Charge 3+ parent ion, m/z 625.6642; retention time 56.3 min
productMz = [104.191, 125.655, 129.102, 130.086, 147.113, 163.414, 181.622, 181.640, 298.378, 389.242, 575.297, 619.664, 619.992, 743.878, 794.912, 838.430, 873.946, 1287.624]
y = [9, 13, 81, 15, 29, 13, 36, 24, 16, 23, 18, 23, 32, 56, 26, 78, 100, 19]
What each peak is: y1-H2O (129.10), y1-NH3 (130.09), y1 (147.11), y3 (389.24), p-H2O 3+ (619.66), p-NH3 3+ (619.99), b15 2+ (743.88), y15 2+ (794.91), y16 2+ (838.43), y17 2+ (873.95)
First choice: KASSGSADRDVILADLEK
Reliability: probable, 90%
Mods: none | Theoretical neutral mass: 1873.9745 Da | Error: -2.0 ppm | Matched intensity: 76% | Bond coverage: 5 of 17 | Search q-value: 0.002 | Protein: Remorin (DBP, O80837) | Taxon: Arabidopsis thaliana | Residues whose order the peaks leave open: S4-D15, L16-E17

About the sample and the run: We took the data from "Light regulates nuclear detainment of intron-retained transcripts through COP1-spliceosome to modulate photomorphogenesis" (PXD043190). Sample source (organism): Arabidopsis thaliana. The digest was prepared with trypsin. Recorded with HCD fragmentation (instrument: Orbitrap Fusion).